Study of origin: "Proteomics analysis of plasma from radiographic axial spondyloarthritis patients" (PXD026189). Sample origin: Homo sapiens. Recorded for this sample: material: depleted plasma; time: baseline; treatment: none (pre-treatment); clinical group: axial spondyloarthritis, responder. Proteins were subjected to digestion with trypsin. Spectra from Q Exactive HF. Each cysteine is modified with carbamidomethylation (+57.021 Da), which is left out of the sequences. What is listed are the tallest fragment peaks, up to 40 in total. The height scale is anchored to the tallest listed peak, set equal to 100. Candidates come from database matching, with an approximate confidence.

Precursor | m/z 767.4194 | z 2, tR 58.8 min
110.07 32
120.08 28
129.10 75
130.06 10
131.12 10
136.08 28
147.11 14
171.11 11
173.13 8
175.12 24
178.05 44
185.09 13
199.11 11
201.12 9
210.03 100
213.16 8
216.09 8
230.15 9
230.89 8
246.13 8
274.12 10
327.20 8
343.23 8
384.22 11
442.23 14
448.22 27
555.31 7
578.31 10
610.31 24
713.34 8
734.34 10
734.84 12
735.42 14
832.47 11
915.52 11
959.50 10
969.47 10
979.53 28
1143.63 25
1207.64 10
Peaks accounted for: 147.11: y1+ +K, 448.22: y4+ +GPM[Oxidation], 832.47: y8+, 979.53: y9+ +F, 1207.64: y11+ +DI, 199.11: b2+ +PT, 327.20: b3+ +K, 442.23: b4+ +D, 555.31: b5+ +I, 1143.63: b11+, 129.10: y1-H2O+, 230.15: y2-CH4SO+, 384.22: y4-CH4SO+, 915.52: y9-CH4SO+, 171.11: a2+, 735.42: parent-CH4SO++, 120.08: immonium F
Top candidate: PTKDIFTGLIGPM[Oxidation]K
Posterior probability: 0.95
Mods: oxidation on M13
Molecular formula: C70H116N16O20S
Calculated mass: 1532.8273 Da
Precursor mass error: -2.0 ppm
Cleavages seen: 8 of 13
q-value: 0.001
Organism: Homo sapiens
Specificity: one end was not made by the enzyme
Order not shown by the fragments: P1-T2, T7-I10, P12-M13